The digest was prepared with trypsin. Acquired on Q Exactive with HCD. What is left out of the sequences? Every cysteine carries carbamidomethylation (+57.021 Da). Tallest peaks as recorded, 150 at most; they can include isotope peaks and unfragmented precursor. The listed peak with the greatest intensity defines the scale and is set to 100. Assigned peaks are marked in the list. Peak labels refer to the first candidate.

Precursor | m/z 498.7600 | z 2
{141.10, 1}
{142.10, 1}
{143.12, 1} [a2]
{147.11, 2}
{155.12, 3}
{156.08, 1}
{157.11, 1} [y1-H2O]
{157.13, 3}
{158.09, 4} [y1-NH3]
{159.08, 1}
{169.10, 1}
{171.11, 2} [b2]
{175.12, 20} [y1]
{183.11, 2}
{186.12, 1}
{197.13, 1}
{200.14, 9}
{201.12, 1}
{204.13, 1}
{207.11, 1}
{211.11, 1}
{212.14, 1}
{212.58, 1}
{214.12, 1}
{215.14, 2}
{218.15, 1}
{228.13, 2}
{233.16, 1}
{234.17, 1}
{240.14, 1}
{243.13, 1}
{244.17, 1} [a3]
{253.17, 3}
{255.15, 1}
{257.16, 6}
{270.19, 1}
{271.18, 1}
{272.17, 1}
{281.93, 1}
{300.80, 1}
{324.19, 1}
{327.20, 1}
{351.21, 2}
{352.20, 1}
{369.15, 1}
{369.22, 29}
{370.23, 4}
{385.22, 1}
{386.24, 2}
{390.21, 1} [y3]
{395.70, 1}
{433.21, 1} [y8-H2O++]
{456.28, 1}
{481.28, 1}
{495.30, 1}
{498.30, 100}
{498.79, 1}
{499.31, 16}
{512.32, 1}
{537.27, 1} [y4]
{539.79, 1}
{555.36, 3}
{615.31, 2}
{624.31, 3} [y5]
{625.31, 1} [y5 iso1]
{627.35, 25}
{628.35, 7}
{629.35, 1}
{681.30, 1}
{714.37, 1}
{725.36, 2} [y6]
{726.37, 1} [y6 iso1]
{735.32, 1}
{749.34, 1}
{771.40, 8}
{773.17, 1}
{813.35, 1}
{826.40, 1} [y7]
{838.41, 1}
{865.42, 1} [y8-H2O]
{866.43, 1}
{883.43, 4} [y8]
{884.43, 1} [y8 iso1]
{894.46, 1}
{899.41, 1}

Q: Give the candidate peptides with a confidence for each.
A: IGTTSFSQR
Probability: 99%

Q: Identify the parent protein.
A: LIM domain 7 (Lmo7, A0ABK0LP56), residues 1497 to 1505 (not unique: other genes encoding it, 1).

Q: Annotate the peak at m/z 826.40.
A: The m/z 826.40 peak is y7, meaning the last 7 residues (TTSFSQR), charge 1+.

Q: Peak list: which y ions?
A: y1, y3, y4, y5, y6, y7 and y8.